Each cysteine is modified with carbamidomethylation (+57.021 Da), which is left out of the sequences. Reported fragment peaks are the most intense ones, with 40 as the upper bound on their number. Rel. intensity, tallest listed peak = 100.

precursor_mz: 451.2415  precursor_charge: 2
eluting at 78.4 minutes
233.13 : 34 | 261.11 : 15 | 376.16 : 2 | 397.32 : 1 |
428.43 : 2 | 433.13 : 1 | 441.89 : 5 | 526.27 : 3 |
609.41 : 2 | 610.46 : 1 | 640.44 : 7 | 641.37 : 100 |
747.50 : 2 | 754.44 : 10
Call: FLDELEK(+8.01)
How sure: 0.99
Mods: a heavy SILAC label on K7 | Calculated monoisotopic mass: 900.4684 Da | Precursor mass error: +0.1 ppm | Explained intensity: 88% | Bonds covered: 4 of 6 | Protein's organism: Staphylococcus aureus | Neutral mass: 900.468 Da | Order not shown by the fragments: L5-K7
What each peak is: 641.37 y5, 233.13 a2, 261.11 b2, 754.44 y6, 526.27 y4, 397.32 y3

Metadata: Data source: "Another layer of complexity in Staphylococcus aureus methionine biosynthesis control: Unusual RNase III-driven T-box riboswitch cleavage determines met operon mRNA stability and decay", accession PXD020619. Origin (species): Staphylococcus aureus subsp. aureus str. Newman. The protease used was trypsin. The method of fragmentation was CID. The fragment scans are low resolution (about ±0.5 m/z).